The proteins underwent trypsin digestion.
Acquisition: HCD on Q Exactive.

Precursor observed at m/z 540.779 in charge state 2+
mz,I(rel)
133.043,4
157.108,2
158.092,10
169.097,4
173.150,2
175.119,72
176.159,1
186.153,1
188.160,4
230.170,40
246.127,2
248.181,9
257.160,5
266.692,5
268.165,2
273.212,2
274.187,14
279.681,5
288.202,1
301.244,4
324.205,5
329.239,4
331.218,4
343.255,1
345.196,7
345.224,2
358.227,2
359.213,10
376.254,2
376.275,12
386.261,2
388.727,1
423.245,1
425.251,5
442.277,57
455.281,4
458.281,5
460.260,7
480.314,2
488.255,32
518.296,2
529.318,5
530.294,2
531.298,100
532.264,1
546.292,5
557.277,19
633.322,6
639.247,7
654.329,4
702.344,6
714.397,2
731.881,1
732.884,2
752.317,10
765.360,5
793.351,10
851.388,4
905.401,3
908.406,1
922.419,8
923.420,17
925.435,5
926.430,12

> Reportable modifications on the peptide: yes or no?
Yes, the peptide bears a TMT 6/10/11-plex tag on the N-terminus, carbamidomethylation on C3 and carbamidomethylation on C5.

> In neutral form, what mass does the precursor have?
Mass (neutral) 1079.543 Da, computed as (m/z − 1.00728) × 2.

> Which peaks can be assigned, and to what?
175.119 is y1+ +R | 288.202 is y2+ +I | 752.317 is y6+ | 329.239 is b1+ +(tmt)-V | 386.261 is b2+ +G | 546.292 is b3+ +C(cam) | 633.322 is b4+ +S | 793.351 is b5+ +C(cam) | 157.108 is y1-H2O+ | 158.092 is y1-NH3+ | 301.244 is a1+ | 518.296 is a3+ | 765.360 is a5+ | 532.264 is parent-NH3++ | 133.043 is immonium C(cam) | 230.170 is intact tag

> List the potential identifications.
(tmt)-VGC(cam)SC(cam)IR
Match confidence: 0.98

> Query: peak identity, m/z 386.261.
m/z 386.261 represents b2+, namely the first 2 residues (VG), charge 1+.

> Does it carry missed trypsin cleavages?
No site was missed.

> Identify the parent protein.
Brefeldin A-inhibited guanine nucleotide-exchange protein 3 (ARFGEF3, Q5TH69), residues 1583 to 1589.